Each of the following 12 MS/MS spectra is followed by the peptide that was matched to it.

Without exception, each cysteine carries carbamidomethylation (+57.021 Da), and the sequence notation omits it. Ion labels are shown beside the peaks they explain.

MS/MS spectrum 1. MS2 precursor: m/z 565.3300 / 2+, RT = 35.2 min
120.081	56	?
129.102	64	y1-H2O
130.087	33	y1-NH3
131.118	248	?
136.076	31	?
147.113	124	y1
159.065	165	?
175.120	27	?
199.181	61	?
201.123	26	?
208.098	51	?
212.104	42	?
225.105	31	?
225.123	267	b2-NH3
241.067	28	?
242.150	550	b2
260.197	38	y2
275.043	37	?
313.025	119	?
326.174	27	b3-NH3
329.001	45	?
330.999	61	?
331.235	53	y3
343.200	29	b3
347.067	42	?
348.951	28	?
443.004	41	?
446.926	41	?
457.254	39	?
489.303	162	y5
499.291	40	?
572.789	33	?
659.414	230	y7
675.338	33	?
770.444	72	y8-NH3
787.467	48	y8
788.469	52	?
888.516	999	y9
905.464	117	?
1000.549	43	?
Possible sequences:
* LQTQGLGTALK (very likely)
Mass error: -4.3 ppm
Residues the ladder does not order: L1-Q2, G5-L6, G7-T8

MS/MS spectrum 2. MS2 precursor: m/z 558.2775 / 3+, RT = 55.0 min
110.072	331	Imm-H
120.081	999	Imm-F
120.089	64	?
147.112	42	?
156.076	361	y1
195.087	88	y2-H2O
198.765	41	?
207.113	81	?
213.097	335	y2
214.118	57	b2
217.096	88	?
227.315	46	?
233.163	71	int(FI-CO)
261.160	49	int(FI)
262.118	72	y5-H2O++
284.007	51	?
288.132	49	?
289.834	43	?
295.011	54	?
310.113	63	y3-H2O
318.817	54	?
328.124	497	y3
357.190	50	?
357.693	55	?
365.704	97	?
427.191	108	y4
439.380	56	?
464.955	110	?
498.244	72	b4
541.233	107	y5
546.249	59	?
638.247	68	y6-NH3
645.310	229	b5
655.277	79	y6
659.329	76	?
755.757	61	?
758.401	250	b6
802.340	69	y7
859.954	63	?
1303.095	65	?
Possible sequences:
* VNFHFILFNNVDGH (near certain)
Mass error: -3.0 ppm
Protein match: Ubiquitin carboxyl-terminal hydrolase isozyme L1 (UCHL1, P09936)
Protein positions: 158-171
Residues the ladder does not order: V1-N2, F3-H4

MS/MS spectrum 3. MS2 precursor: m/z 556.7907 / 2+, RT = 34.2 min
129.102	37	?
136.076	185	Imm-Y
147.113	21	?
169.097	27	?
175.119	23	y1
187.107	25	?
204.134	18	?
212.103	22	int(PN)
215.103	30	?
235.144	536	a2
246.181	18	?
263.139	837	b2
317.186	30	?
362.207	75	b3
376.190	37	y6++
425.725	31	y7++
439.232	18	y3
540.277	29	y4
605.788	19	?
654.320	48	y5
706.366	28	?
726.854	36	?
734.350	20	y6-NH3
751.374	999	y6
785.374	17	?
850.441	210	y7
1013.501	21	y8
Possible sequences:
* VYVPNTTYR (near certain)
Mass error: +0.6 ppm
Protein match: Dedicator of cytokinesis protein 7 (DOCK7, Q96N67)
Protein positions: 553-561
Residues the ladder does not order: T7-Y8

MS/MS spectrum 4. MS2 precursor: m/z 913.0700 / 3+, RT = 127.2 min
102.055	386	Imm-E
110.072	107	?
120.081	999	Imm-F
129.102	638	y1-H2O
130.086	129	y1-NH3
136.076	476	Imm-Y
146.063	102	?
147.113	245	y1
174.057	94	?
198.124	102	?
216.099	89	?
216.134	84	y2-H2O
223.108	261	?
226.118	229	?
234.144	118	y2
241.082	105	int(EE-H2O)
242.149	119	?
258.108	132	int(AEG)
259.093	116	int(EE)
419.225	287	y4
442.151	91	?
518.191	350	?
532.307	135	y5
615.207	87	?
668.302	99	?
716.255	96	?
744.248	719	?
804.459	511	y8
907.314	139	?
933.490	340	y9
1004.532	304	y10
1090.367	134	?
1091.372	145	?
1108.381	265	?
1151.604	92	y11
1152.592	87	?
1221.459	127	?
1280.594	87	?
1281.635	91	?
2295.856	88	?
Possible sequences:
* TMEDMNEYSNIEEFAEGSKINASK (very likely)
Mass error: -0.5 ppm
Protein match: Heterogeneous nuclear ribonucleoprotein D-like (HNRNPDL, O14979)
Protein positions: 119-142
Residues the ladder does not order: T1-E13, G17-K19, N21-A22

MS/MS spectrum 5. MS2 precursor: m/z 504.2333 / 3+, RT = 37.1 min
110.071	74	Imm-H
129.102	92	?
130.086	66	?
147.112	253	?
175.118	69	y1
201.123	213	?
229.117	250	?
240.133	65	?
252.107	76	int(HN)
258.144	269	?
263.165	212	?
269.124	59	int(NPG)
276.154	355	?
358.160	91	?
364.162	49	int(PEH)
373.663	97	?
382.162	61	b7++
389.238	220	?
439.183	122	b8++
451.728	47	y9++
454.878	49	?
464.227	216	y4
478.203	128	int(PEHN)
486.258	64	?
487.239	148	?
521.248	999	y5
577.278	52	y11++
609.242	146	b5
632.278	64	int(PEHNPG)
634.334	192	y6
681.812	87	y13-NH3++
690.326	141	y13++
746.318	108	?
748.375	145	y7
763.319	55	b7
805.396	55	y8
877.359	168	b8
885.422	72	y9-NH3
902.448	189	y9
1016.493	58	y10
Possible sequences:
* MPEHNPGNLGGTMR (near certain)
Mass error: -2.4 ppm
Protein match: CTP synthase 2 (CTPS2, Q9NRF8)
Protein positions: 436-449
Residues the ladder does not order: P2-E3, G11-M13

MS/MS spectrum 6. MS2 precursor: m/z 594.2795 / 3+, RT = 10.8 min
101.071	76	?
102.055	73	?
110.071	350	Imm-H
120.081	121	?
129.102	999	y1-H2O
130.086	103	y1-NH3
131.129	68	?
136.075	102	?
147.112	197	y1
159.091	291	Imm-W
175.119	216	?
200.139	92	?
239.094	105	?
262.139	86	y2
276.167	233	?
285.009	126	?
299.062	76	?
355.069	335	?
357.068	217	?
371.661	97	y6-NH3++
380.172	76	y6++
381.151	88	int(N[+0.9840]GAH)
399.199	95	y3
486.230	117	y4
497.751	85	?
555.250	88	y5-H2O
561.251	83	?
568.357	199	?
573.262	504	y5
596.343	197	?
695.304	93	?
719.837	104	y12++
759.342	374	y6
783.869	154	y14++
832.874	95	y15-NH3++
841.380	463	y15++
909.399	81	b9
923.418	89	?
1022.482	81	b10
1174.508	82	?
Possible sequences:
* VN[+0.9840]GAHKDADLWSSHDK (near certain)
Mass error: -0.5 ppm
Protein match: Serine hydroxymethyltransferase, cytosolic (SHMT1, P34896)
Protein positions: 5-20
Residues the ladder does not order: G3-A4, H5-D9

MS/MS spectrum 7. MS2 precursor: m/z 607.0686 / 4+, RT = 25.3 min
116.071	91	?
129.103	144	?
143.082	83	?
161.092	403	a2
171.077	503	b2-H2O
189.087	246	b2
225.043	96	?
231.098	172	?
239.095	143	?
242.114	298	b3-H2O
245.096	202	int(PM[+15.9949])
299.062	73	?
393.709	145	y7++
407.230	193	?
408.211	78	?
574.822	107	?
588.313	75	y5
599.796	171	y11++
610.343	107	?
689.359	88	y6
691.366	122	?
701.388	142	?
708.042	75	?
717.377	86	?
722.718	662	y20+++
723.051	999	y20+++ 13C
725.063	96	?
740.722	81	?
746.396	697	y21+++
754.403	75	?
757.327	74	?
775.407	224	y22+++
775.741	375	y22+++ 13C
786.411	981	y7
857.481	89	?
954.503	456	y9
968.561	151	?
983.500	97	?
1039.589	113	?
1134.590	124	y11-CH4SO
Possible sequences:
* TSAPVRPTSTTKPM[+15.9949]PAPTSQTPR (very likely)
Mass error: +0.9 ppm
Protein match: Ly6/PLAUR domain-containing protein 3 (LYPD3, O95274)
Protein positions: 259-281
Residues the ladder does not order: P4-K12, P13-M14, P15-A16, S19-R23

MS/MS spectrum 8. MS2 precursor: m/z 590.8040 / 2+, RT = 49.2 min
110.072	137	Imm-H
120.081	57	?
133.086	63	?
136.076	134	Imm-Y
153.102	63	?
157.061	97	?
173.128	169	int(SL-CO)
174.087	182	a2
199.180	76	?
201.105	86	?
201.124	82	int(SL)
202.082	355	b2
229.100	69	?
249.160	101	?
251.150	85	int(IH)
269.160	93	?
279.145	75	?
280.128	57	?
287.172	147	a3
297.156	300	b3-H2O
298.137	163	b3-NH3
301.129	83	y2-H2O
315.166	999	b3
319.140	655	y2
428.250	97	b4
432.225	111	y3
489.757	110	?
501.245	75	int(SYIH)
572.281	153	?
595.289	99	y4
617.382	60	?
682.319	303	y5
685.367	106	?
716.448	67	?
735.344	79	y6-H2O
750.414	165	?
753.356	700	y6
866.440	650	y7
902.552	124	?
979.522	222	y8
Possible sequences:
* NSLLASYIHY (near certain)
Mass error: +0.9 ppm
Protein match: Dedicator of cytokinesis protein 7 (DOCK7, Q96N67)
Protein positions: 842-851
Residues the ladder does not order: N1-S2, H9-Y10

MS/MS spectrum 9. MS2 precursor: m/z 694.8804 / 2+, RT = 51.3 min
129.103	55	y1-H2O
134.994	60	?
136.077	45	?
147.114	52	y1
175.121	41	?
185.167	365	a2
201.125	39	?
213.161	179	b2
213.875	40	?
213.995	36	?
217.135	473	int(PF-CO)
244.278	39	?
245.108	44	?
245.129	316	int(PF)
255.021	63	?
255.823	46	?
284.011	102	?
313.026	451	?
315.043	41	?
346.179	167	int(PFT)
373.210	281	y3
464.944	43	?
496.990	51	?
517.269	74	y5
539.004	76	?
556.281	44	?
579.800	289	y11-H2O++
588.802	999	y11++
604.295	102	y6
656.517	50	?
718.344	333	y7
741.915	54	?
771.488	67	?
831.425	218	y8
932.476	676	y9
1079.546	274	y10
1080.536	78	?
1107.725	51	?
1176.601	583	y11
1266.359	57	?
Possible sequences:
* VLPFTLNSGSPEK (near certain)
Mass error: +8.3 ppm
Protein match: Condensin-2 complex subunit D3 (NCAPD3, P42695)
Protein positions: 1375-1387
Residues the ladder does not order: V1-L2, G9-S10, P11-E12

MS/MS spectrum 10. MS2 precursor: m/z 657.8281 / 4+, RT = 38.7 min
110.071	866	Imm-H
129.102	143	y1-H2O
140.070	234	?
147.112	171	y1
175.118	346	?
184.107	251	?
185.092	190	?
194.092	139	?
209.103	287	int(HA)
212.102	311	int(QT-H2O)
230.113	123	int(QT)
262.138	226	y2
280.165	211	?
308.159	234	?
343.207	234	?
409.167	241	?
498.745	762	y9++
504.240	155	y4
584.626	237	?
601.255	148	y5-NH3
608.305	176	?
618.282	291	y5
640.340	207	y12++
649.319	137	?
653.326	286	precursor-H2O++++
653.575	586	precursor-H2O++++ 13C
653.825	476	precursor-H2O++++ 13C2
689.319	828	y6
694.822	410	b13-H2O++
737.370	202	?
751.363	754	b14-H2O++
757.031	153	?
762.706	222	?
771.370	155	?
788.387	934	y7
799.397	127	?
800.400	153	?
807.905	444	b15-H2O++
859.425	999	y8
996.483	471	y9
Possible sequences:
* [+42.0106]-M[+15.9949]KQTIGNSCGTIGLIHAVANNQDK (very likely)
Mass error: +1.4 ppm
Protein match: Ubiquitin carboxyl-terminal hydrolase isozyme L1 (UCHL1, P09936)
Protein positions: 82-105
Residues the ladder does not order: M1-I12, G13-I15, N21-Q22

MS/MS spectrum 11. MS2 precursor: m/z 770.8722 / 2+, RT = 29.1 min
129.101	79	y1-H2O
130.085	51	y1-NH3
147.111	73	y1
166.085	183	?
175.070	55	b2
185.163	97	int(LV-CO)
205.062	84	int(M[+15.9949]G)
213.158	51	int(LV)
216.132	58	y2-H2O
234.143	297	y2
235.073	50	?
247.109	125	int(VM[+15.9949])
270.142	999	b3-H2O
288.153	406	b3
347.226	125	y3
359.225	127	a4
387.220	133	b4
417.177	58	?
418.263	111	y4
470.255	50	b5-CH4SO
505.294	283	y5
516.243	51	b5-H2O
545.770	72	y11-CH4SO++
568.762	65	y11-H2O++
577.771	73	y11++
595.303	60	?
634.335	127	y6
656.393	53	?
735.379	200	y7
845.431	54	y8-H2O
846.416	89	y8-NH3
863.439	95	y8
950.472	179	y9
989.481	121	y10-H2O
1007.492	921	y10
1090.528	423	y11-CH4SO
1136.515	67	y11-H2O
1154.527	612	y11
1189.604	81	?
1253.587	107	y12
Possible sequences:
* SSLVM[+15.9949]GSQTESALSK (near certain)
Mass error: -9.9 ppm
Protein match: Ligand-dependent corepressor (LCOR, Q96JN0)
Protein positions: 276-290
Residues the ladder does not order: none

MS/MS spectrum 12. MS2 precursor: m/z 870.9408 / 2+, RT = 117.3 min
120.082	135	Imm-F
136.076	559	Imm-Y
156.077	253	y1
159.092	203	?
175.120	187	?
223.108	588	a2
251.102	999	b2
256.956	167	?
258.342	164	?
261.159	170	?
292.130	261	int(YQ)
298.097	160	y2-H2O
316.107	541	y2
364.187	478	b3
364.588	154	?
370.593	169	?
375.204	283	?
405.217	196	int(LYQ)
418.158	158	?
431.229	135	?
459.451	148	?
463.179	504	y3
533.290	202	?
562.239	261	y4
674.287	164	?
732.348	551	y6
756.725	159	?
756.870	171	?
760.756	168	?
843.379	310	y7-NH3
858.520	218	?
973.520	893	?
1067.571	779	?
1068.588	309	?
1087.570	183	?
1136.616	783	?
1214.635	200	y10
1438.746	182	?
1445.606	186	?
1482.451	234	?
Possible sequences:
* SYLYQILQGIVFCH (near certain)
Mass error: -2.0 ppm
Protein match: Cyclin-dependent kinase 1 (CDK1, P06493)
Protein positions: 107-120
Residues the ladder does not order: S1-Y2, Q5-Q8, G9-I10

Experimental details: The biological material was derived from Homo sapiens. Precursors were fragmented using HCD.